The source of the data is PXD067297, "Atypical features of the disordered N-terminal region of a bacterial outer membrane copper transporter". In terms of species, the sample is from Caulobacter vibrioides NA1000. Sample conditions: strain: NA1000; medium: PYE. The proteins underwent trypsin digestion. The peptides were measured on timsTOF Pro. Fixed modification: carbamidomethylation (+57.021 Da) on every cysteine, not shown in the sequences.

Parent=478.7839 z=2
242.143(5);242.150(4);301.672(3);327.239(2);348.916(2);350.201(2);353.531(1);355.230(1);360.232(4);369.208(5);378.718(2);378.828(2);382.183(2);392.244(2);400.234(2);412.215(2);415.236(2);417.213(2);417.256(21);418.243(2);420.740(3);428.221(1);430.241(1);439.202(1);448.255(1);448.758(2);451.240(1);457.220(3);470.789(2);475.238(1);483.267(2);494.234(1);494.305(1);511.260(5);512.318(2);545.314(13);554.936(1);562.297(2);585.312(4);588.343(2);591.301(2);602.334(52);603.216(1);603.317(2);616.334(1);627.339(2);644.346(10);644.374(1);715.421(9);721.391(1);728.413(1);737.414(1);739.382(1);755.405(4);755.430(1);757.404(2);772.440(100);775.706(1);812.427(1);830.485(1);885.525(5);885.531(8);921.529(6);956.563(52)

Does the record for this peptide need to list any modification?
None.

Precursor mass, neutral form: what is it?
In daltons, 955.553, from (m/z − 1.00728) × 2.

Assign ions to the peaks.
360.232 y3 +GRK
417.256 y4 +G
545.314 y5 +Q
602.334 y6 +G
301.672 y6^2
715.421 y7 +L
772.440 y8 +G
885.525 y9 +L
242.150 b3 +ALG
355.230 b4 +L
400.234 y4-17
585.312 y6-17
755.405 y8-17
327.239 a4
956.563 precursor

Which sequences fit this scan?
1. ALGLGQGGRK	confident

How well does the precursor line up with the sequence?
By calculation the m/z is 478.7854, which means an error of -3.2 ppm.